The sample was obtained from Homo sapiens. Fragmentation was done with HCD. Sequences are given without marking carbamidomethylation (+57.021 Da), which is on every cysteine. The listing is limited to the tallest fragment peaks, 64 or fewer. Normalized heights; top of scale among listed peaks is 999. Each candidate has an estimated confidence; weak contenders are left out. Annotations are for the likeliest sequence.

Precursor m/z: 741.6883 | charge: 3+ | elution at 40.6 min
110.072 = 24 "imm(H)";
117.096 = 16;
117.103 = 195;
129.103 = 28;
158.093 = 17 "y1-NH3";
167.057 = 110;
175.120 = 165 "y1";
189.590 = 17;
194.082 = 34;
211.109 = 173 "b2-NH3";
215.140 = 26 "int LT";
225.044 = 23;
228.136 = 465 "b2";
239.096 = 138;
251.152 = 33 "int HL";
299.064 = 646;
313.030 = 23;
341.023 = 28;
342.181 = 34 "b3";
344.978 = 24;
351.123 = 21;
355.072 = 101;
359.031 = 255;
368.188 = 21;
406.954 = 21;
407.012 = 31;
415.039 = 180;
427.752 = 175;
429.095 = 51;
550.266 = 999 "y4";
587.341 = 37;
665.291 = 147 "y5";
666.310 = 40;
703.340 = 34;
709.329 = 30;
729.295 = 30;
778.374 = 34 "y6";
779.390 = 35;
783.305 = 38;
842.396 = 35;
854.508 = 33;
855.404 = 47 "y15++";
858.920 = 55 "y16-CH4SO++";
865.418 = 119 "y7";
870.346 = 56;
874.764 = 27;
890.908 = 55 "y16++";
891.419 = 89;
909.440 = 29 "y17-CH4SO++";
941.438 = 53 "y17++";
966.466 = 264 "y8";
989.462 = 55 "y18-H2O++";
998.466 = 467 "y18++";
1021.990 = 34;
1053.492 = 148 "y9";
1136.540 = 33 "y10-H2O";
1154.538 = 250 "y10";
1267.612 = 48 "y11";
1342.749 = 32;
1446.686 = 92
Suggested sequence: VQNTAM[Oxidation]ASHLTSTSLDPYDR
ID confidence: confident, 99%
PTMs: oxidation on M6
Precursor error: +7.1 ppm
Share of listed intensity explained: 57%
Backbone bonds with an ion: 13 of 19
From protein: RNA-binding protein 4 (RBM4, Q9BWF3)
Measured neutral mass: 2222.043 Da
Residues whose order the peaks leave open: V1-Q2, M6-H9, P17-D19